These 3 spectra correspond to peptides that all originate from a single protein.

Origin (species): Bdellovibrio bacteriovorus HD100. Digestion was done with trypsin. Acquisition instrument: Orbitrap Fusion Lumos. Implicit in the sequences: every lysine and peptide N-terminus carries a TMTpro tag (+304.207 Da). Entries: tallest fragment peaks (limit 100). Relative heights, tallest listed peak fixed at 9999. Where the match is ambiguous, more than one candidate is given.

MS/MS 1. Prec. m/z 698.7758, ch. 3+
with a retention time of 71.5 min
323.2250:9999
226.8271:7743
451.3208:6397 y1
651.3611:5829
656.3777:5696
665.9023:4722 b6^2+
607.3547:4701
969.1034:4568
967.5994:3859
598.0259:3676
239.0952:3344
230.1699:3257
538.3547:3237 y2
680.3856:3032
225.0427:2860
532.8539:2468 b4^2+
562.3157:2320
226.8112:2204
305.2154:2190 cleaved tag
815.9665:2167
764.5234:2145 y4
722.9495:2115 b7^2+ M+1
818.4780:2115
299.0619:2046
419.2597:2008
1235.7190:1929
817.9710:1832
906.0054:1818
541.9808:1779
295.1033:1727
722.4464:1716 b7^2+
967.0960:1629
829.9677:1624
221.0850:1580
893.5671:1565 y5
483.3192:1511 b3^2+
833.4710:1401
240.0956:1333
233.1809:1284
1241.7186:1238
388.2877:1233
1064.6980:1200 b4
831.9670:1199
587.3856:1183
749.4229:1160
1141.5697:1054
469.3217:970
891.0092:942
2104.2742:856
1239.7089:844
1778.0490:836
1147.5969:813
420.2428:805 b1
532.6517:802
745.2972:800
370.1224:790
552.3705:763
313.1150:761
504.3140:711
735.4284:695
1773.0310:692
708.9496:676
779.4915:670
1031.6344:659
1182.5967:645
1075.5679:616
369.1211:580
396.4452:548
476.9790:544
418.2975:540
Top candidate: DKLVHEILSK
Confidence in the match: 0.99

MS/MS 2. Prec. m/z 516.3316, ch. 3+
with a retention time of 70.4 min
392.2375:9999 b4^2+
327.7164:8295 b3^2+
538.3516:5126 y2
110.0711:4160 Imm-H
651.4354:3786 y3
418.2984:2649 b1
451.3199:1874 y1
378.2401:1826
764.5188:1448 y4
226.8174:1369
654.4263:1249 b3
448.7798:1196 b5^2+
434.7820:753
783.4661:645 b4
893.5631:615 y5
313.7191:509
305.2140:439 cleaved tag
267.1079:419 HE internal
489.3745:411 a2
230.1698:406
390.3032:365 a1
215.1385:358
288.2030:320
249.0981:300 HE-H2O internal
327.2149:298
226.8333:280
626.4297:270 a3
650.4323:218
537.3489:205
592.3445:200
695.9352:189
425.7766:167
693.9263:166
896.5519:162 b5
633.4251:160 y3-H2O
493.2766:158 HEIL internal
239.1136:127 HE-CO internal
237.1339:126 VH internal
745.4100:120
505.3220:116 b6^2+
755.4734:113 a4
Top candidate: LVHEILSK
Confidence in the match: 0.99

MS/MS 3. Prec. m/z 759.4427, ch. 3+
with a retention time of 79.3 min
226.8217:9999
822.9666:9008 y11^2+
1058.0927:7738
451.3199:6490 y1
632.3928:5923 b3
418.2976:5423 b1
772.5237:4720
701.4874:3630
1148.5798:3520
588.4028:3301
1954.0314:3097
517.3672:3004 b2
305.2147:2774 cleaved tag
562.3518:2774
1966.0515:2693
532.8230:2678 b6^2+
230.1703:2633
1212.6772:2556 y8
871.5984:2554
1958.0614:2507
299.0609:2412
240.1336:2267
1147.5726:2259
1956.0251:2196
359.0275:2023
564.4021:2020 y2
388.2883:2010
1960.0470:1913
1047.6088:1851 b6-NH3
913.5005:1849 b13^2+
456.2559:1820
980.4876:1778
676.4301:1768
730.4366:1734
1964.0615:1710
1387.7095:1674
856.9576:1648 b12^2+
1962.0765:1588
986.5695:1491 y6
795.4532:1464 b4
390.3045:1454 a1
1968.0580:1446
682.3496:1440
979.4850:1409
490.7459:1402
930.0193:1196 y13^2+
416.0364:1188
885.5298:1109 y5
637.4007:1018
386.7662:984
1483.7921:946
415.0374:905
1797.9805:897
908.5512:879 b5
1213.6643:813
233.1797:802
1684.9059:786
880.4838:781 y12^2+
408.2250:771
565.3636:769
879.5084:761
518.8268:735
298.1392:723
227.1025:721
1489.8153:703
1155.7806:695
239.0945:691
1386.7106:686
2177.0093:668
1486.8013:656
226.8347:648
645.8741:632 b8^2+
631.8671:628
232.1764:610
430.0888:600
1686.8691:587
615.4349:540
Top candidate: IVDYLRPETGTYLK
Confidence in the match: 0.99

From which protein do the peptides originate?
Uncharacterized protein (Bd2680, Q6MJT8).